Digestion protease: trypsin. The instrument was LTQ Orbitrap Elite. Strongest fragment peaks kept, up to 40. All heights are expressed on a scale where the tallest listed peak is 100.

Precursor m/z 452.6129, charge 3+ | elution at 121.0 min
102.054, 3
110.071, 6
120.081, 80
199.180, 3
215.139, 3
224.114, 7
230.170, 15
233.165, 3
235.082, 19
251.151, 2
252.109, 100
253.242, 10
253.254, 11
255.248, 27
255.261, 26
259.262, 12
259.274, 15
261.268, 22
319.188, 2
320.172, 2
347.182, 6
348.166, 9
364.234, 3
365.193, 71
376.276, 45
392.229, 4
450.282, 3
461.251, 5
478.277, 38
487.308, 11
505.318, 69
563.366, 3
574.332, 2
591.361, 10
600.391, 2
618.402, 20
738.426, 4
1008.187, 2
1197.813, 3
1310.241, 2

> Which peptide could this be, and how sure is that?
NHILLFLEK[TMT6plex]
Match confidence: 99%
Alternative assignments: -

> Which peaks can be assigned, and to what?
102.054 (immonium E); 110.071 (immonium H); 120.081 (immonium F); 224.114 (a(2)+); 230.170 (intact tag); 235.082 (b(2)-NH3+); 251.151 (int HI); 252.109 (b(2)+); 347.182 (b(3)-H2O+); 348.166 (b(3)-NH3+); 364.234 (int HIL); 365.193 (b(3)+); 376.276 (y(1)+); 450.282 (a(4)+); 461.251 (b(4)-NH3+); 478.277 (b(4)+); 487.308 (y(2)-H2O+); 505.318 (y(2)+); 563.366 (a(5)+); 574.332 (b(5)-NH3+); 591.361 (b(5)+); 600.391 (y(3)-H2O+); 618.402 (y(3)+); 738.426 (b(6)+)

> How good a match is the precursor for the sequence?
The theoretical value, m/z 452.6131, yields a relative error of -0.5 ppm.

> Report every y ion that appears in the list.
y1, y2 and y3.

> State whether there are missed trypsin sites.
No.

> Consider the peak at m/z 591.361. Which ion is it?
The m/z 591.361 peak is b(5)+, meaning the first 5 residues (NHILL), charge 1+.